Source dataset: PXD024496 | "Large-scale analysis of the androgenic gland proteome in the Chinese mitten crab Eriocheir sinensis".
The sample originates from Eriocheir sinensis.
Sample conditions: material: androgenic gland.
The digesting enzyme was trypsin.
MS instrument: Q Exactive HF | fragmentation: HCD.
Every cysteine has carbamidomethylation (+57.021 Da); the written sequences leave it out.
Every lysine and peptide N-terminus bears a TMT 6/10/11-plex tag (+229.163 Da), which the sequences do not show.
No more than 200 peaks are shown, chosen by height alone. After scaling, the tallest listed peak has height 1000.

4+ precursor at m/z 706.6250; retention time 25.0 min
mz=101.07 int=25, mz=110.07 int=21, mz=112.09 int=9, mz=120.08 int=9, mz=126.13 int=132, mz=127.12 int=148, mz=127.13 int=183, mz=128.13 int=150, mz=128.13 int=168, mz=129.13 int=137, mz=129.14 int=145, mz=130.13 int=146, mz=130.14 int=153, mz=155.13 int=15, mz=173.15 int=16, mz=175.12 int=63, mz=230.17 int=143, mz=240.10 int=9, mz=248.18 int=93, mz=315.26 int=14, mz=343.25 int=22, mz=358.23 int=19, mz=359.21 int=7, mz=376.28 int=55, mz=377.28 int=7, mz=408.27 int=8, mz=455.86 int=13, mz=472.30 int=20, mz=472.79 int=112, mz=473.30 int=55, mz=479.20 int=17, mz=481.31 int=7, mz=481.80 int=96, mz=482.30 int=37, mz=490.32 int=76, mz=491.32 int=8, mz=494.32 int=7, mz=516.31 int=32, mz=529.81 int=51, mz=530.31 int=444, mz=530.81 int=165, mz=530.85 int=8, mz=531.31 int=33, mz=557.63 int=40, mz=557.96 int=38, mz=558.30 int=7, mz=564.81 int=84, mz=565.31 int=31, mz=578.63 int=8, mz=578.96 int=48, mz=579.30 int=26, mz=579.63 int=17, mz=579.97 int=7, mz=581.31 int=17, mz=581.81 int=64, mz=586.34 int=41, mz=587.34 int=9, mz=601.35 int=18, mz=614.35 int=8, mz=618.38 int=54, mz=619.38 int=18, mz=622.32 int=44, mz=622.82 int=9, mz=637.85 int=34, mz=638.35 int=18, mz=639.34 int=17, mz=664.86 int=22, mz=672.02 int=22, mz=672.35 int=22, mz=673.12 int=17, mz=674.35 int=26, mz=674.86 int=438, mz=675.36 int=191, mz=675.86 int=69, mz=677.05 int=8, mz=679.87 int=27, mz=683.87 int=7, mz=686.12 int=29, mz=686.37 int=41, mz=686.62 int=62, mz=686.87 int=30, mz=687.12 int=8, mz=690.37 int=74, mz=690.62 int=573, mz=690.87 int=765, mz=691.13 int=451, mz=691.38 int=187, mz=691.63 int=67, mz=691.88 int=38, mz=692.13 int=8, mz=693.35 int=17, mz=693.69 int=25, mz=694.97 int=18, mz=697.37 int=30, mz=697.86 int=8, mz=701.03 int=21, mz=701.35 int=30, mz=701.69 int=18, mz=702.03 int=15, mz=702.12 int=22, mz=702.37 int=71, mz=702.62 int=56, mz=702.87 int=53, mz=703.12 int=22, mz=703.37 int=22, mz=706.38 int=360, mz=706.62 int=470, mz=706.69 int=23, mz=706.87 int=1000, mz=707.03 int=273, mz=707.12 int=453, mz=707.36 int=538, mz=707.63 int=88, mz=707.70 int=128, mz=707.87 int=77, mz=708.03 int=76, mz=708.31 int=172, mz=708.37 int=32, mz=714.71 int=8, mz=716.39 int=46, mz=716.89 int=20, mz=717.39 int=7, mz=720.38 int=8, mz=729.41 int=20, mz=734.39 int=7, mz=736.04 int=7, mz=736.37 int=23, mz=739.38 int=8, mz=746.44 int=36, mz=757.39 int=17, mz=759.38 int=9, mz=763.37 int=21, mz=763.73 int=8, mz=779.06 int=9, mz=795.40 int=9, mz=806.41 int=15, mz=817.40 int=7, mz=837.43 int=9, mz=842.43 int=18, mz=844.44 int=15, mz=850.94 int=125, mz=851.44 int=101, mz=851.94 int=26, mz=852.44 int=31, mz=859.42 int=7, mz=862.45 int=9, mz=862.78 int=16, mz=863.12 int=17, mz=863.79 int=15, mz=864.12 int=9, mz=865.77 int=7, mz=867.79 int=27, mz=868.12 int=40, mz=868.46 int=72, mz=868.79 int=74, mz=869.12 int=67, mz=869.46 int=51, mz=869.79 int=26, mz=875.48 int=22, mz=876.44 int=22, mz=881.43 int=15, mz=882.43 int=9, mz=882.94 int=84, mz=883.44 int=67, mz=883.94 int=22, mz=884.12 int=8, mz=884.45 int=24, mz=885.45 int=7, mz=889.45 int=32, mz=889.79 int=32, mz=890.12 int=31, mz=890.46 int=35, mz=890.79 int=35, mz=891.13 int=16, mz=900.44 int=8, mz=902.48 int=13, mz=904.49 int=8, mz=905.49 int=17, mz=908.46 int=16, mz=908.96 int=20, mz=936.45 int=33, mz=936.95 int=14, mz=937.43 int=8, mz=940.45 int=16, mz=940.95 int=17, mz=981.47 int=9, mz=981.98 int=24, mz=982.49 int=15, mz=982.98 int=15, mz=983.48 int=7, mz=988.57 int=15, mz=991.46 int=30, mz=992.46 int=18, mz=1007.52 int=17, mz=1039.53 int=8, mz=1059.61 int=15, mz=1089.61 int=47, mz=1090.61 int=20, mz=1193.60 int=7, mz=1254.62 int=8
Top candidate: LEKDN[+0.9840]AM[+15.9949]DRADTLEQQNK
Probability correct: 0.99
Modified residues: deamidation on N5 and oxidation on M7 | Molecular formula: C109[13C]12H202N29[15N]3O42S | Monoisotopic mass: 2822.4689 Da | Precursor error: +0.7 ppm | Cleavages seen: 13 of 17 | Neutral mass: 2822.471 Da
Fragment annotation: 101.07 Imm-Q, 112.09 Imm-R-NH3, 126.13 tag reporter, 127.12 tag reporter, 127.13 tag reporter, 128.13 tag reporter, 128.13 tag reporter, 129.13 tag reporter, 129.14 tag reporter, 130.13 tag reporter, 130.14 tag reporter, 230.17 intact tag, 315.26 a1+, 343.25 b1+, 376.28 y1+, 377.28 y1+ isotope, 472.30 b2+, 472.79 b4++, 473.30 b4++ isotope, 490.32 y2+, 491.32 y2+ isotope, 530.31 b5++, 530.81 b5++ isotope, 531.31 b5++ 2nd isotope, 578.96 b11+++, 579.30 b11+++ isotope, 579.63 b11+++ 2nd isotope, 579.97 b11+++ 3rd isotope, 601.35 y3-NH3+, 618.38 y3+, 619.38 y3+ isotope, 639.34 b7++, 690.62 precursor-CH4SO++++, 690.87 precursor-CH4SO++++ isotope, 691.13 precursor-CH4SO++++ 2nd isotope, 691.38 precursor-CH4SO++++ 3rd isotope, 693.35 b14+++, 693.69 b14+++ isotope, 702.12 precursor-H2O++++, 702.37 precursor-NH3++++, 702.62 precursor-NH3++++ isotope, 702.87 precursor-NH3++++ 2nd isotope, 703.12 precursor-NH3++++ 3rd isotope, 706.62 precursor++++, 706.87 precursor++++ isotope, 707.12 precursor++++ 2nd isotope, 716.39 y10++, 716.89 y10++ isotope, 717.39 y10++ 2nd isotope, 729.41 y4-NH3+, 736.04 b15+++, 746.44 y4+, 850.94 y13-CH4SO++, 851.44 y13-CH4SO++ isotope, 851.94 y13-CH4SO++ 2nd isotope, 852.44 y13-CH4SO++ 3rd isotope, 859.42 b11-NH3++, 875.48 y5+, 882.94 y13++, 883.44 y13++ isotope, 883.94 y13++ 2nd isotope, 884.45 y13++ 3rd isotope, 908.46 y14-CH4SO++, 908.96 y14-CH4SO++ isotope, 940.45 y14++, 940.95 y14++ isotope, 988.57 y6+, 1039.53 b14++, 1059.61 b5+, 1089.61 y7+, 1090.61 y7+ isotope